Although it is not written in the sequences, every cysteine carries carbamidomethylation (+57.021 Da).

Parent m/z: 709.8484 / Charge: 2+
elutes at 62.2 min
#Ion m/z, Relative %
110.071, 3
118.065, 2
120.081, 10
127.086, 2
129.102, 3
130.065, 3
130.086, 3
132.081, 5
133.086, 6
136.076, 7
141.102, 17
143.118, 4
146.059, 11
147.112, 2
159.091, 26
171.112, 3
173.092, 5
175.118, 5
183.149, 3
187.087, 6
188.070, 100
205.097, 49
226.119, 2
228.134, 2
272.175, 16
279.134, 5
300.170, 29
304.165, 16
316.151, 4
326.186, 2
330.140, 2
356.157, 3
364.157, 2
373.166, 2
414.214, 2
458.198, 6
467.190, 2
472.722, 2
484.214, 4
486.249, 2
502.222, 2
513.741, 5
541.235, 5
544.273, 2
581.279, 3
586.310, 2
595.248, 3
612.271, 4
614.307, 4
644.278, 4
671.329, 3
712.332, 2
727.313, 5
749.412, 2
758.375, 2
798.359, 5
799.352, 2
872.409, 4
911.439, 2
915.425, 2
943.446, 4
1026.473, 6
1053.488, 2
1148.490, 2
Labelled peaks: y1 at 205.097 | y2 at 304.165 | b2 at 300.170 | b3 at 486.249 | b5 at 614.307 | b6 at 671.329 | b8 at 872.409 | b9 at 943.446 | y1-H2O at 187.087 | y10-H2O at 915.425 | b10-H2O at 1026.473 | a2 at 272.175 | a5 at 586.310 | int(AGSN) at 330.140 | Imm-W at 159.091
Ranking:
  IWWGAGSNATAVW: near certain
Elemental formula: C68H91N17O17
Precursor mass error: +3.1 ppm
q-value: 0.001
Termini: one end was not made by the enzyme

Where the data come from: The peptides come from proteins digested with trypsin. Recorded with HCD fragmentation (instrument: Q Exactive).